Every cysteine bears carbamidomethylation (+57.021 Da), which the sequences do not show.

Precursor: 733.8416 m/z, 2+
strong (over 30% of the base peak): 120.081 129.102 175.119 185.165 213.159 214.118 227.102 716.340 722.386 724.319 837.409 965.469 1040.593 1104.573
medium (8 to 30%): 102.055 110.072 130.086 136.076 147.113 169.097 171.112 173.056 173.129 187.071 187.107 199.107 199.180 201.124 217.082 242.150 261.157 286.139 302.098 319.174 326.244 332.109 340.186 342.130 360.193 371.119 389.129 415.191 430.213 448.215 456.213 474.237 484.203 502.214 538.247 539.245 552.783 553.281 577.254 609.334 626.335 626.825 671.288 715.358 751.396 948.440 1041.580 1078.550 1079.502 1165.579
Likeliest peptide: DGESLQLFEEGSR (confident, 99%)
Monoisotopic mass: 1465.6685 Da
Precursor error: +0.1 ppm
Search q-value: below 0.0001
Protein's organism: Mus musculus
Measured neutral mass: 1465.669 Da
Annotation: [(175.12, "y1"), (724.32, "y6"), (837.41, "y7"), (965.47, "y8"), (120.08, "F immonium"), (577.25, "y5"), (371.12, "b4-H2O"), (302.10, "b3"), (319.17, "y3"), (389.13, "b4"), (448.22, "y4"), (1165.58, "y10"), (1078.55, "y9"), (948.44, "y8-NH3"), (173.06, "b2"), (102.06, "E immonium"), (484.20, "b5-H2O"), (474.24, "y8-H2O++"), (502.21, "b5")]

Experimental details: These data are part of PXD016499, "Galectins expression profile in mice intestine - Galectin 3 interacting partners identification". Sampled organism(s): Mus musculus. Digestion enzyme: trypsin. Fragmentation mode: HCD.